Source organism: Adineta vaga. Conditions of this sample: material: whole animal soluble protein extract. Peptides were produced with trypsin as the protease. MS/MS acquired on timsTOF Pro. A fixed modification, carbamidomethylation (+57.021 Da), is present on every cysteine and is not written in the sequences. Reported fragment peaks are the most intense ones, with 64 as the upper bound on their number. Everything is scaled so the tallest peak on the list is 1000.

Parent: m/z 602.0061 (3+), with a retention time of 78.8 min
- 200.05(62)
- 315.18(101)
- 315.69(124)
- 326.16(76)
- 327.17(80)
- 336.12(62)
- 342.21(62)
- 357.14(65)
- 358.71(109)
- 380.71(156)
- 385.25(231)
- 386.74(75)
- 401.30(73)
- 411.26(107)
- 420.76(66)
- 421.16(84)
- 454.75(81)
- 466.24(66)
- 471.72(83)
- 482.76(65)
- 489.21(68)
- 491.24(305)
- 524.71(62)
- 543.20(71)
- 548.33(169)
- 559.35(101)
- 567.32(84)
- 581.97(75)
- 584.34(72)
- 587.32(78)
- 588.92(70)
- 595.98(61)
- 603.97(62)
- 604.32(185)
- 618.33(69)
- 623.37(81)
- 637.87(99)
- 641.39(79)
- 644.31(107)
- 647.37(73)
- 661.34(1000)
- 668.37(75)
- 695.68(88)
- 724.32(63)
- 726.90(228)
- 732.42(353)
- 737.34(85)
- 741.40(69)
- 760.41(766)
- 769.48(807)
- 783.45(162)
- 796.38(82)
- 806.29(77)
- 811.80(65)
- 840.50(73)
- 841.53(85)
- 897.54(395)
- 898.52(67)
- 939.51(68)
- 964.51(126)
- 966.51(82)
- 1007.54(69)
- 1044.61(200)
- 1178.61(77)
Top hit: RGGGYIGVFGAPIDLIAK
Conf.: strong
Next best: none close
Modified residues: none
Formula: C84H134N22O22
Mass error: -4.3 ppm
Share of listed intensity explained: 55%
Backbone bonds with an ion: 8 of 17
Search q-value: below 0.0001
Order not fixed by the main ion series: R1-Y5, P12-I13, D14-K18
Annotated peaks:
| m/z | ion |
|---|---|
| 559.35 | y5 |
| 769.48 | y7 +PI |
| 385.25 | y7(2+) |
| 420.76 | y8(2+) +A |
| 897.54 | y9 +G |
| 1044.61 | y10 +F |
| 491.24 | b5 |
| 604.32 | b6 +I |
| 661.34 | b7 +G |
| 760.41 | b8 +V |
| 380.71 | b8(2+) |
| 964.51 | b10 +FG |
| 482.76 | b10(2+) |
| 644.31 | b7-NH3 |
| 732.42 | a8 |
| 623.37 | int(PIDLIA) |